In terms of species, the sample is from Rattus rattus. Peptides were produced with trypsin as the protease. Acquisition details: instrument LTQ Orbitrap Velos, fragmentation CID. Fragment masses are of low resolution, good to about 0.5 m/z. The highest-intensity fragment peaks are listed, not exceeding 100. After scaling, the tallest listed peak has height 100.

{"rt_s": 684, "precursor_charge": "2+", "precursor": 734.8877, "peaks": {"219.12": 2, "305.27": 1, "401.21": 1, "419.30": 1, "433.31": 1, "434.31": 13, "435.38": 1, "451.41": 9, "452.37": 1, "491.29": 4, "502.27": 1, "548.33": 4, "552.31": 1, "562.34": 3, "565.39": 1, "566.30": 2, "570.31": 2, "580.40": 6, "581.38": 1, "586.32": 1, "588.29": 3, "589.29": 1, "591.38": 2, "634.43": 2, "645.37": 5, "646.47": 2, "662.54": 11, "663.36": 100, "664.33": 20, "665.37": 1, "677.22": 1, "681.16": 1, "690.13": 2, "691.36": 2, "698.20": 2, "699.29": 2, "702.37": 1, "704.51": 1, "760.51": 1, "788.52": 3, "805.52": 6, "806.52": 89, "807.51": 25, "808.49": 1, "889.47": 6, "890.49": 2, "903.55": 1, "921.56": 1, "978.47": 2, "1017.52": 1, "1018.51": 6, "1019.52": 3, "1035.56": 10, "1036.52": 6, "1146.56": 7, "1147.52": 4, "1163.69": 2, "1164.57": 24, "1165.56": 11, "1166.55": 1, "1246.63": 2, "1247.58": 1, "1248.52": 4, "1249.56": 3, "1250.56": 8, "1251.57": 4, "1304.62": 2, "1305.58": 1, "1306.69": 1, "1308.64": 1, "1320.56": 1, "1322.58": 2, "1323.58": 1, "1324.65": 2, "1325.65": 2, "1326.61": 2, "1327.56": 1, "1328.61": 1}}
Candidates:
1. [iTRAQ8plex]-EGGDPEEK[iTRAQ8plex] (confidence 99%)
PTMs: an iTRAQ 8-plex tag on the N-terminus and an iTRAQ 8-plex tag on K8
Calculated monoisotopic mass: 1467.7667 Da
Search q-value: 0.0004
Precursor neutral mass: 1467.761 Da
Residues the ladder does not order: P5-E6
Marked peaks:
- 663.36: b4
- 806.52: y4
- 807.51: y4 13C
- 664.33: b4 13C
- 434.31: b1
- 1035.56: y7
- 451.41: y1
- 580.40: y2
- 1036.52: y7 13C
- 889.47: b6
- 645.37: b4-H2O
- 491.29: b2
- 548.33: b3
- 562.34: y2-H2O
- 788.52: y4-H2O
- 691.36: y3-H2O
- 646.47: b4-H2O 13C
- 890.49: b6 13C
- 435.38: b1 13C
- 452.37: y1 13C
- 581.38: y2 13C